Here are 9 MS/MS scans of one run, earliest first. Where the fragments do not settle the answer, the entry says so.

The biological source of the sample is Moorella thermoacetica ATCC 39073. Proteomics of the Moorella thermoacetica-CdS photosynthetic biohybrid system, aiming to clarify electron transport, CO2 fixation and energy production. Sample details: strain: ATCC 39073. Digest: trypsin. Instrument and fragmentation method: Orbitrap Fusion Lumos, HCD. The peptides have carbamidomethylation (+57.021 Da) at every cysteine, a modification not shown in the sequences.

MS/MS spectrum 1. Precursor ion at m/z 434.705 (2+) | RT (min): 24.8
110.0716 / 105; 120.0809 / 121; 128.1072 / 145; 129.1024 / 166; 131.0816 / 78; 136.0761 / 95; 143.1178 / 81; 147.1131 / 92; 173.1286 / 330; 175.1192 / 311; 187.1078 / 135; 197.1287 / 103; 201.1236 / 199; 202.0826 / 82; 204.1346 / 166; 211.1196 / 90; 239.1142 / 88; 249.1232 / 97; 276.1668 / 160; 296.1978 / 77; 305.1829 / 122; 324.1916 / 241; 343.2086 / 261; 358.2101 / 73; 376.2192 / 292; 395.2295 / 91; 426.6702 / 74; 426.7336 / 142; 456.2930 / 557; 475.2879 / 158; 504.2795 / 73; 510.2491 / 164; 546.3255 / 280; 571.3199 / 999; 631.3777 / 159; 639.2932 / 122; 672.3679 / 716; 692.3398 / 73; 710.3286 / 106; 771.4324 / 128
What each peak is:
175.1192 → y(1)+ +R
510.2491 → y(4)+ +FMG
639.2932 → y(5)+ +E
710.3286 → y(6)+ +A
131.0816 → a(2)+
120.0809 → Imm-F
Candidate: ASAEFMGR, 85%
Molecular formula: C36H57N11O12S
Cleavages seen: 4 of 7
Order taken from the database: A1-S2, F5-G7

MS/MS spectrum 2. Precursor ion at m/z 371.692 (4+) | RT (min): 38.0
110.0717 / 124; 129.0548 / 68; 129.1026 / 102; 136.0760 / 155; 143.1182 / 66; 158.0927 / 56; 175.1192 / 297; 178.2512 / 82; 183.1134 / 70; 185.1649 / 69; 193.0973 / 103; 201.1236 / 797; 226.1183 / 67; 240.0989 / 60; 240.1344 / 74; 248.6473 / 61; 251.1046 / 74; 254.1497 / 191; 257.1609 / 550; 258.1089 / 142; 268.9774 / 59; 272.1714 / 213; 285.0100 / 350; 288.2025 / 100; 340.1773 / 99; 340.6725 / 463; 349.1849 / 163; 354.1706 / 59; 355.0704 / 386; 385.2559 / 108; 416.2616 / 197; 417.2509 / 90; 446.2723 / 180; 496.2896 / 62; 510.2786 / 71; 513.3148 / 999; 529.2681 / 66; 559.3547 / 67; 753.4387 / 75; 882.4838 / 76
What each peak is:
175.1192 → y(1)+ +R
446.2723 → y(4)+ +SLA
559.3547 → y(5)+ +L
753.4387 → y(7)+ +GH
882.4838 → y(8)+ +E
510.2786 → y(9)++ +H
158.0927 → y(1)-NH3+
110.0717 → Imm-H
136.0760 → Imm-Y
Candidate: MGYLHEGHLSLAR, 95%
Molecular formula: C65H102N20O18S
Cleavages seen: 6 of 12
Order taken from the database: M1-L4, G7-H8, S10-A12

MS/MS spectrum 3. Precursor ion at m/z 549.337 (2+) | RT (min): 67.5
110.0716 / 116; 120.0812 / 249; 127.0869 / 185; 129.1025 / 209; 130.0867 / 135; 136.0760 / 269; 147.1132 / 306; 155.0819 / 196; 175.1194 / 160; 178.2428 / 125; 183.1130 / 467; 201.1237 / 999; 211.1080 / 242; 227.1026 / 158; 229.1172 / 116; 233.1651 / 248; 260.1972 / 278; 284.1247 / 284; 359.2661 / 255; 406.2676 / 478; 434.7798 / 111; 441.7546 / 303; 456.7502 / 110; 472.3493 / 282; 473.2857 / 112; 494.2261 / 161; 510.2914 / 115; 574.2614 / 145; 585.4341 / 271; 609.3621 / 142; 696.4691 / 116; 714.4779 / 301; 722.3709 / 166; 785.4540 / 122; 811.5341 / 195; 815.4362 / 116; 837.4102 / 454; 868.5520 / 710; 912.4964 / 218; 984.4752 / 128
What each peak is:
147.1132 → y(1)+ +K
260.1972 → y(2)+ +L
359.2661 → y(3)+ +V
472.3493 → y(4)+ +I
585.4341 → y(5)+ +I
714.4779 → y(6)+ +E
811.5341 → y(7)+ +P
406.2676 → y(7)++
868.5520 → y(8)+ +G
434.7798 → y(8)++
229.1172 → b(2)+ +EV
129.1025 → y(1)-H2O+
130.0867 → y(1)-NH3+
696.4691 → y(6)-H2O+
211.1080 → b(2)-H2O+
494.2261 → b(5)-H2O+
201.1237 → a(2)+
127.0869 → internal GP-CO
155.0819 → internal GP
227.1026 → internal PE
284.1247 → internal GPE
Candidate: EVGPEIIVLK as its M+1 isotope, 99%
Molecular formula: C51H89N11O15
Cleavages seen: 8 of 9
Order taken from the database: E1-V2

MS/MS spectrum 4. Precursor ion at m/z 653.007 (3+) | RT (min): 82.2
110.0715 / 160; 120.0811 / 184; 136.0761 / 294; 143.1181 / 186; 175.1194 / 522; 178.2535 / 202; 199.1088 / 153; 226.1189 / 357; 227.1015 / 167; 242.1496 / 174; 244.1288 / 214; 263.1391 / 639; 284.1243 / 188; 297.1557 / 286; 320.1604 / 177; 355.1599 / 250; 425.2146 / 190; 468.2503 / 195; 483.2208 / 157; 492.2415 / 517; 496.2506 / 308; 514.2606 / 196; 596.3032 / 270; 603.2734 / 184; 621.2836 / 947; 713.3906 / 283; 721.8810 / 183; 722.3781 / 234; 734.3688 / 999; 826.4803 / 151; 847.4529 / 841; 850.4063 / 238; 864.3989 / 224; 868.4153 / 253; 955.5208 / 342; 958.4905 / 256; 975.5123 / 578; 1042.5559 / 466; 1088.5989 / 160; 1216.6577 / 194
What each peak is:
175.1194 → y(1)+ +R
492.2415 → y(4)+ +TTD
621.2836 → y(5)+ +E
734.3688 → y(6)+ +I
847.4529 → y(7)+ +L
975.5123 → y(8)+ +Q
1088.5989 → y(9)+ +I
1216.6577 → y(11)+ +GA
721.8810 → y(13)++ +PE
244.1288 → b(3)+ +AAT
514.2606 → b(7)+
868.4153 → b(11)+
603.2734 → y(5)-H2O+
958.4905 → y(8)-NH3+
226.1189 → b(3)-H2O+
297.1557 → b(4)-H2O+
425.2146 → b(6)-H2O+
496.2506 → b(7)-H2O+
850.4063 → b(11)-H2O+
199.1088 → internal PE-CO
227.1015 → internal PE
242.1496 → internal IQ
284.1243 → internal PEG
355.1599 → internal GAPE
596.3032 → internal PEGAIQ
722.3781 → y(13)++ isotope
Candidate: AATAAGAPEGAIQLIETTDR as its M+1 isotope, 99%
Molecular formula: C82H138N24O31
Cleavages seen: 10 of 19
Order taken from the database: A1-T3, A4-A7, P8-E9, G10-A11, T17-D19

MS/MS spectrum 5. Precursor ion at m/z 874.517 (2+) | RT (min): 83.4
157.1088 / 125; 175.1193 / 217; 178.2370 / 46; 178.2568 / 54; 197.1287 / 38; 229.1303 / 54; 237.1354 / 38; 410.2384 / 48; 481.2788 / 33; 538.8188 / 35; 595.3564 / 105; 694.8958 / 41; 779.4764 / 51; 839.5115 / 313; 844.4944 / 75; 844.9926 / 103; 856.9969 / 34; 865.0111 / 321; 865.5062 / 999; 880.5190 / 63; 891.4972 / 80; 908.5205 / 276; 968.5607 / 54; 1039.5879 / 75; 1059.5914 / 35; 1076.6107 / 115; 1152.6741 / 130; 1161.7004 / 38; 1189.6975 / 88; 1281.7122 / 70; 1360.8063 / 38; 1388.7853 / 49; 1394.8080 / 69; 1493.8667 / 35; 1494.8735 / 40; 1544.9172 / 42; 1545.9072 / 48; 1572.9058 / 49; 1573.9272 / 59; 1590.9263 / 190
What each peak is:
175.1193 → y(1)+ +R
839.5115 → y(8)+
968.5607 → y(9)+ +E
1039.5879 → y(10)+ +A
1152.6741 → y(11)+ +L
1281.7122 → y(12)+ +E
1394.8080 → y(13)+ +L
1493.8667 → y(14)+ +V
1590.9263 → y(15)+ +P
595.3564 → b(5)+
779.4764 → b(7)+ +LA
908.5205 → b(8)+ +E
1076.6107 → b(10)+ +PA
1189.6975 → b(11)+ +L
1388.7853 → b(13)+ +QA
694.8958 → b(13)++
1572.9058 → b(15)+ +IA
157.1088 → y(1)-H2O+
229.1303 → y(2)-NH3+
237.1354 → b(2)-NH3+
891.4972 → b(8)-NH3+
1059.5914 → b(10)-NH3+
1161.7004 → a(11)+
1544.9172 → a(15)+
865.0111 → prec-H2O++
865.5062 → prec-NH3++
197.1287 → internal PV
410.2384 → internal PALQ
481.2788 → internal PALQA
1494.8735 → y(14)+ isotope
1545.9072 → a(15)+ isotope
Candidate: RPVLELAEPALQAIAR as its M+1 isotope, 99%
Molecular formula: C78H135N23O22
Cleavages seen: 12 of 15
From protein: Histidinol-phosphatase (Moth_0817, Q2RKA5)
Order taken from the database: P9-A10, Q12-A13, I14-A15

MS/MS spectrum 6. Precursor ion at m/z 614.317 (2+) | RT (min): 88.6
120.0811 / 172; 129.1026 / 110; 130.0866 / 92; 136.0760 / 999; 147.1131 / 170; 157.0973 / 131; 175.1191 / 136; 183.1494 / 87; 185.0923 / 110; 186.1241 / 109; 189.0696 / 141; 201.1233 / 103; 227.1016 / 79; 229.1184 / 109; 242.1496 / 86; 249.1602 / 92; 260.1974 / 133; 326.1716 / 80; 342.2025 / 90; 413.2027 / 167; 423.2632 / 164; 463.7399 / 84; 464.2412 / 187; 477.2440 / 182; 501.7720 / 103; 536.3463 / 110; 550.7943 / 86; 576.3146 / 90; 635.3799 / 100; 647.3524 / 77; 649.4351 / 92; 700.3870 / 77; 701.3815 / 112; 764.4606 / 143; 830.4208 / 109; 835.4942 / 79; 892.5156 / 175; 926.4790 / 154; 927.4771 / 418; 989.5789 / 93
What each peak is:
175.1191 → y(1)+ +R
700.3870 → y(5)+
926.4790 → y(7)+ +PE
463.7399 → y(7)++
189.0696 → b(2)+ +MG
Candidate: MGLPEEWLPR, 65%

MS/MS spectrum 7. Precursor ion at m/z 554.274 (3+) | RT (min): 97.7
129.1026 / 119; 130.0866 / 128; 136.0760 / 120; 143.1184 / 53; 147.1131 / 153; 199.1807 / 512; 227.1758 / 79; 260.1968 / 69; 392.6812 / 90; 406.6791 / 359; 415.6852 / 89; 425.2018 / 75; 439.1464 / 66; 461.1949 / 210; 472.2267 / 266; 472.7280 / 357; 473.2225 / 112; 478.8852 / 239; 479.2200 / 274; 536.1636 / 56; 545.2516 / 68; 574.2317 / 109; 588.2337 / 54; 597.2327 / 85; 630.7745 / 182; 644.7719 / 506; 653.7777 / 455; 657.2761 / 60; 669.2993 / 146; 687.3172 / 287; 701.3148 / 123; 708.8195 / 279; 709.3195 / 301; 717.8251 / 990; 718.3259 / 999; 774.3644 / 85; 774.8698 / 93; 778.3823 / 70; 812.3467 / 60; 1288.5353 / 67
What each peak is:
147.1131 → y(1)+ +K
260.1968 → y(2)+ +L
669.2993 → y(11)++
717.8251 → y(12)++ +P
478.8852 → y(12)+++
774.3644 → y(13)++ +L
227.1758 → b(2)+ +LL
1288.5353 → b(11)+
129.1026 → y(1)-H2O+
130.0866 → y(1)-NH3+
708.8195 → y(12)-H2O++
199.1807 → a(2)+
136.0760 → Imm-Y
479.2200 → y(12)+++ isotope
709.3195 → y(12)-H2O++ isotope
718.3259 → y(12)++ isotope
774.8698 → y(13)++ isotope
Candidate: LLPMQQGDFYGILK plus a calcium ion in place of two protons (+37.947 Da), site not determined, 40%

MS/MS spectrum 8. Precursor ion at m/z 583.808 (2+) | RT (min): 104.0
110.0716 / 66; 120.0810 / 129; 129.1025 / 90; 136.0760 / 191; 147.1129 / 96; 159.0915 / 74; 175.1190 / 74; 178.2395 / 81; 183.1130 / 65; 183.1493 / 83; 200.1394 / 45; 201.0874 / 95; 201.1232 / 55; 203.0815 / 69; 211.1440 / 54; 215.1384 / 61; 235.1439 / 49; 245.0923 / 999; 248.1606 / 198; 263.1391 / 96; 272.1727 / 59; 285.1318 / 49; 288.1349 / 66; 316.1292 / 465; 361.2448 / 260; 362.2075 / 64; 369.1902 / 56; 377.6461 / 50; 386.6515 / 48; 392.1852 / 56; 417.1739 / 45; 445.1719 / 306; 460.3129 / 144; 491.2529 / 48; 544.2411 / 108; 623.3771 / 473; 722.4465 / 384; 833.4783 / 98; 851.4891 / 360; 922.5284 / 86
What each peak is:
147.1129 → y(1)+ +K
248.1606 → y(2)+ +T
361.2448 → y(3)+ +L
460.3129 → y(4)+ +V
623.3771 → y(5)+ +Y
722.4465 → y(6)+ +V
851.4891 → y(7)+ +E
922.5284 → y(8)+ +A
245.0923 → b(2)+ +FN(-17.03)
316.1292 → b(3)+ +A
445.1719 → b(4)+ +E
544.2411 → b(5)+ +V
129.1025 → y(1)-H2O+
833.4783 → y(7)-H2O+
288.1349 → a(3)+
417.1739 → a(4)+
201.0874 → internal AE
215.1384 → internal LT
235.1439 → internal VY-CO
263.1391 → internal VY
362.2075 → internal VYV
392.1852 → internal EVY
491.2529 → internal EVYV
120.0810 → Imm-F
136.0760 → Imm-Y
Candidate: FN(-17.03)AEVYVLTK, 75%

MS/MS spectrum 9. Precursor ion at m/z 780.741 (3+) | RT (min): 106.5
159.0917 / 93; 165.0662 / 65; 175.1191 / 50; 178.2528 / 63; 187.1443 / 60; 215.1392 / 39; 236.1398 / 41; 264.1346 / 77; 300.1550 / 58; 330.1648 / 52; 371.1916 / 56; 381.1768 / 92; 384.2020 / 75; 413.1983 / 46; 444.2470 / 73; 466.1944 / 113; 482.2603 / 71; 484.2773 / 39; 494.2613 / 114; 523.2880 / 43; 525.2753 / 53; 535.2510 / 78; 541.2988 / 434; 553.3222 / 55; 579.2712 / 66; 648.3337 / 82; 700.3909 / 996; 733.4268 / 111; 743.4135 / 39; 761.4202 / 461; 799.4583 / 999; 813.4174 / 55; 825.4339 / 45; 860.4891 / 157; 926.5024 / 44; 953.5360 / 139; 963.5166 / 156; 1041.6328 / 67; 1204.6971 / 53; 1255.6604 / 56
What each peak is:
444.2470 → y(4)+
541.2988 → y(5)+ +P
813.4174 → b(8)+
926.5024 → b(9)+ +I
1255.6604 → b(12)+ +TLD
330.1648 → y(3)-NH3+
523.2880 → y(5)-H2O+
Candidate: APTFPADIITLDLEDSVPPAEK as its M+1 isotope, 60%